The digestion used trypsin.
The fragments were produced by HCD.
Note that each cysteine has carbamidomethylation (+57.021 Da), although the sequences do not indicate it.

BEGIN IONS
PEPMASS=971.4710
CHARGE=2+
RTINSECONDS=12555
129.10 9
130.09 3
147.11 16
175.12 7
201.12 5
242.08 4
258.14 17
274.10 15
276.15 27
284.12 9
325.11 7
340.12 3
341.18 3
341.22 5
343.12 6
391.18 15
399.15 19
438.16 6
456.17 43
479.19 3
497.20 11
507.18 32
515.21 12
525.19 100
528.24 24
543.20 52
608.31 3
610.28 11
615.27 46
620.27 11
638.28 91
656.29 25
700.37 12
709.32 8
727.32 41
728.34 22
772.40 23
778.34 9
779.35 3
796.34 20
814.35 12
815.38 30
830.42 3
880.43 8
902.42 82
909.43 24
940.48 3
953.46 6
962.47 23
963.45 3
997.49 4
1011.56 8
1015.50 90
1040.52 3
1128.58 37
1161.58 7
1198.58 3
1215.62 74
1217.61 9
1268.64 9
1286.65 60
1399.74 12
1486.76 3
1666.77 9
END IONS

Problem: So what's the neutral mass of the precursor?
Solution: Taking the proton mass 1.00728 off the m/z and then multiplying by 2 gives 1940.927 Da.

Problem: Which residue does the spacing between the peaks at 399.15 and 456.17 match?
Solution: The observed gap, 57.02, agrees with the residue mass of glycine (G), 57.02.

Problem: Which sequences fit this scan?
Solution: (-17.03)-QATDGSLASILSSLSHDEK - 0.99

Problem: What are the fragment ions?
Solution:
147.11 → y_1
276.15 → y_2
391.18 → y_3
528.24 → y_4
615.27 → y_5
815.38 → y_7
902.42 → y_8
1015.50 → y_9
1128.58 → y_10
1215.62 → y_11
608.31 → y_11(2+)
1286.65 → y_12
1399.74 → y_13
700.37 → y_13(2+)
1486.76 → y_14
772.40 → y_15(2+)
880.43 → y_17(2+)
284.12 → b_3
399.15 → b_4
456.17 → b_5
543.20 → b_6
656.29 → b_7
727.32 → b_8
814.35 → b_9
1040.52 → b_11
1666.77 → b_17
129.10 → y_1-18
130.09 → y_1-17
258.14 → y_2-18
997.49 → y_9-18
1268.64 → y_12-18
438.16 → b_5-18
525.19 → b_6-18
638.28 → b_7-18
709.32 → b_8-18
796.34 → b_9-18
909.43 → b_10-18
515.21 → a_6
962.47 → precursor-18(2+)
201.12 → SL internal
274.10 → TDG internal
340.12 → SHD internal

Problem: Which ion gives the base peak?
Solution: The signal at m/z 525.19 is annotated b_6-18: the first 6 residues (QATDGS), charge 1+ after loss of water.